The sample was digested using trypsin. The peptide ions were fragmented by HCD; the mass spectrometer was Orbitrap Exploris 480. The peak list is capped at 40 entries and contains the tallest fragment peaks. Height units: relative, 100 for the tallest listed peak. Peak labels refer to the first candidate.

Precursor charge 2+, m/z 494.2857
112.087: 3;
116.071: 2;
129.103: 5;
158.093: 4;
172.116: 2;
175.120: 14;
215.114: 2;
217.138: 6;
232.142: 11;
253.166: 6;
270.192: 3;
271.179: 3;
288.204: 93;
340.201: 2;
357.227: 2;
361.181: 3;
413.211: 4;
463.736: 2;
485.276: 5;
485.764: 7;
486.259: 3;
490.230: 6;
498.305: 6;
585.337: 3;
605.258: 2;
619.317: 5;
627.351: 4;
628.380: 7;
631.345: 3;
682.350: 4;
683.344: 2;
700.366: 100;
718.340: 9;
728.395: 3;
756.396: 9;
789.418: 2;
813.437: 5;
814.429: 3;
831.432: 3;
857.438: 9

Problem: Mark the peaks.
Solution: 175.120 [y1 +R]; 288.204 [y2 +L]; 631.345 [y5 +VED]; 357.227 [b3 +ISR]; 585.337 [b5 +VE]; 700.366 [b6 +D]; 158.093 [y1-17]; 270.192 [y2-18]; 271.179 [y2-17]; 340.201 [b3-17]; 682.350 [b6-18]; 683.344 [b6-17]; 485.276 [prec-18^2+]; 112.087 [Imm-R-17]

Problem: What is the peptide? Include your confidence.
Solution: ISRVEDLR
Match confidence: highly likely

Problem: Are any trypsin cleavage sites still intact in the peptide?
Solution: The chain stayed uncut after R3, which makes 1.

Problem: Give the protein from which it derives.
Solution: Phosphoenolpyruvate-protein phosphotransferase (ptsP, A0A6N7IMB4, Desulfofundulus thermobenzoicus), residues 437 to 444; number of other genes with the same peptide: 1.

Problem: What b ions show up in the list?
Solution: b3, b5 and b6.